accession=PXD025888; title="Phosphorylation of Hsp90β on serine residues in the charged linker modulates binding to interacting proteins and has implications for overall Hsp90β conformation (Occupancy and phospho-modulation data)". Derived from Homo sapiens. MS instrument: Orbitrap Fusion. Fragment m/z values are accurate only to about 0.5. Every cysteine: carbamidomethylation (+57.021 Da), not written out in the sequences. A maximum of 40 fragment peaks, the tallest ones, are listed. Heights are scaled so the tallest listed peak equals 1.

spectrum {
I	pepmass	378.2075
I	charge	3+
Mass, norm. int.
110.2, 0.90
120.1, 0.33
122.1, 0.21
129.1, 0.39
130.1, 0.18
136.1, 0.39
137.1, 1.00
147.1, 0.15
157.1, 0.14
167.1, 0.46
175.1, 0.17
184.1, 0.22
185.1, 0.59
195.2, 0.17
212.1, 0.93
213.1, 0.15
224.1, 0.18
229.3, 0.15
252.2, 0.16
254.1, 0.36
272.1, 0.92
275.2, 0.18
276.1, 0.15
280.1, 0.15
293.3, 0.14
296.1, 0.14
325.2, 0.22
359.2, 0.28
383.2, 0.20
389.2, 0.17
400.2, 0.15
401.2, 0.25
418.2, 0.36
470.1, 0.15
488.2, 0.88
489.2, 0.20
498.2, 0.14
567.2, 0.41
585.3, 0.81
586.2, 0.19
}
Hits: {"SK[Label:13C(6)15N(2)]PNLPSESR[Label:13C(6)15N(4)]": 0.99}
Chemical formula: C34[13C]12H79N9[15N]6O17
Mass error: +0.3 ppm
Explained intensity: 39%
Source protein: Serine/arginine-rich splicing factor 4 (SRSF4, Q08170)
Location: 450-459
Species: Homo sapiens
Observed mass: 1131.601 Da
Interpreted peaks: 272.1 [y2], 488.2 [y4], 585.3 [y5], 185.1 [y1], 167.1 [y1-H2O], 418.2 [b4-NH3], 401.2 [y3], 489.2 [y4 iso1], 383.2 [y3-H2O], 586.2 [y5 iso1], 224.1 [b2], 293.3 [y5^2 or a3]